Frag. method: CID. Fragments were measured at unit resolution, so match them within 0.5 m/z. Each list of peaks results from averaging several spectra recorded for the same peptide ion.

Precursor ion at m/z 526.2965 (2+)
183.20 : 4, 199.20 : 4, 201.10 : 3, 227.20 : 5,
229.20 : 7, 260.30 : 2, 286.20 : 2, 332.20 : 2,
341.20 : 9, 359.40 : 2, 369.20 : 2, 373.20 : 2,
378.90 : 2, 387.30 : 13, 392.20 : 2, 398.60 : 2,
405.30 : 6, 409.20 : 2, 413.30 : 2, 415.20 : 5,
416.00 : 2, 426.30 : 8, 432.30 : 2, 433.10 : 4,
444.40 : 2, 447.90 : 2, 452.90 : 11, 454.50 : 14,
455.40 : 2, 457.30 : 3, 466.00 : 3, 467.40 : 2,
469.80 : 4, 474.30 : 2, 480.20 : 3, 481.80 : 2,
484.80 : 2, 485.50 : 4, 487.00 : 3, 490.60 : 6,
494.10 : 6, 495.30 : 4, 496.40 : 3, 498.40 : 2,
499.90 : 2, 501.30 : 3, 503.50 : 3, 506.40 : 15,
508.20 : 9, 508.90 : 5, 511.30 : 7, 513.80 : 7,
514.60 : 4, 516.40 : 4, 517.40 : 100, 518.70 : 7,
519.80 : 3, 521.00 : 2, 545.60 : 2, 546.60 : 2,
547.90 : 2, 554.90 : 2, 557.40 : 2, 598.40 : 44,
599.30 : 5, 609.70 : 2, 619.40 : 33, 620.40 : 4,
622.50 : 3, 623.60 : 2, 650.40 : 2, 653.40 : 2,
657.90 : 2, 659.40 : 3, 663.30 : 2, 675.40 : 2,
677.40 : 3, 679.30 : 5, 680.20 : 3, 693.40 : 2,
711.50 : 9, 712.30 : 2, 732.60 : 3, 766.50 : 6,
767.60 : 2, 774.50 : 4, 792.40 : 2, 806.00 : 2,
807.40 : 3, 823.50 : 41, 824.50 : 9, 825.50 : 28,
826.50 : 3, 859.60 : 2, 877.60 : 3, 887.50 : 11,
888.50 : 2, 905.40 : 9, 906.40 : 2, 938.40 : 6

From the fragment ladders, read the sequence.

Neutral mass 1050.578 Da (precursor m/z 526.2965, 2+).

y series, C-terminal residue first, counted from water plus a proton (19.018):
y2 260.30: +241.28 = a gap consistent with K/Q + L/I
y3 359.40: +99.10 = V
y4 506.40: +147.00 = perhaps F, or M(+15.99)
y5 619.40: +113.00 = L/I
y6 766.50: +147.10 = F
y7 823.50: +57.00 = G
From the end of the y ladder to the whole peptide (MH+): 228.09 = a gap consistent with D + L/I, or E + V, or M + P, or N + N

b series | from N-terminus | start H+ (1.007):
b2 229.20: +228.19 = a gap consistent with D + L/I, or E + V, or M + P, or N + N
b4 433.10: +203.90 = a gap consistent with C + T, or F + G, or G + M(+15.99)
b? 792.40: +359.30 = a gap, not read here
b? 905.40: +113.00 = L/I
Taking water and the last b ion from MH+ leaves 128.18 = K/Q

Together the steps give (228.19 Da)GFL(147.00 Da)VL(K/Q), with each open stretch written as its mass. Read L as L or I.

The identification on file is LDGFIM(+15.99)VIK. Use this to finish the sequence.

228.19 = LD (calculated 228.111)
147.00 = M(+15.99) (calculated 147.035)
Calculated mass 1050.578 Da; observed 1050.578 Da.

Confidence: 99%
Fragment annotation: 201.10 [a2] | 229.20 [b2] | 260.30 [y2] | 341.20 [y3-H2O] | 359.40 [y3] | 415.20 [b4-H2O] | 433.10 [b4] | 506.40 [y4] | 517.40 [parent-H2O²⁺] | 619.40 [y5] | 620.40 [y5 M+1] | 766.50 [y6] | 767.60 [y6 M+1] | 774.50 [b7-H2O] | 792.40 [b7] | 823.50 [y7] | 824.50 [y7 M+1] | 887.50 [b8-H2O] | 888.50 [b8-H2O M+1] | 905.40 [b8] | 906.40 [b8 M+1]